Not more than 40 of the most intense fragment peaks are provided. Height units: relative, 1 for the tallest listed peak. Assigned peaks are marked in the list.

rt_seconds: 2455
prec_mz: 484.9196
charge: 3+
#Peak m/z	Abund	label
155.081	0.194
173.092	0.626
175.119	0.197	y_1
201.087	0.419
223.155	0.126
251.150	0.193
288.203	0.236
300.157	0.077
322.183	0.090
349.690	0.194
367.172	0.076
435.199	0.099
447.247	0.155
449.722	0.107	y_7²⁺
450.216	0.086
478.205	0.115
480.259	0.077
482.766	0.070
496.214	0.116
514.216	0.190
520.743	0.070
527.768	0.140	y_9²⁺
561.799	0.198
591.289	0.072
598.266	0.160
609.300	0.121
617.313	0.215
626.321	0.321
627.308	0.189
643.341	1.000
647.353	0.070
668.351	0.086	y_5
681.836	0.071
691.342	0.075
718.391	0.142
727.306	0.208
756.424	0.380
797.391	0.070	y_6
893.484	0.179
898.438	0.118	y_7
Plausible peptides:
1) EGVIGVTEEQVHR 90%
Mods: none
Monoisotopic mass: 1451.7369 Da
Intensity explained: 10%
Backbone bonds with an ion: 5 of 12
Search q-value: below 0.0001
Protein: Sad1 and UNC84 domain containing 2 (SUN2, F6PTU3)
Stretches of unproven order: E1-I4, G5-V6, E9-H12

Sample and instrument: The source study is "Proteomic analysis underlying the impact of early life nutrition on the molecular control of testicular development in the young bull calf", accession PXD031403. Sample organism: Bos taurus. Sample conditions: material: testes parenchyma. Enzyme: trypsin. Instrument: Q Exactive, HCD.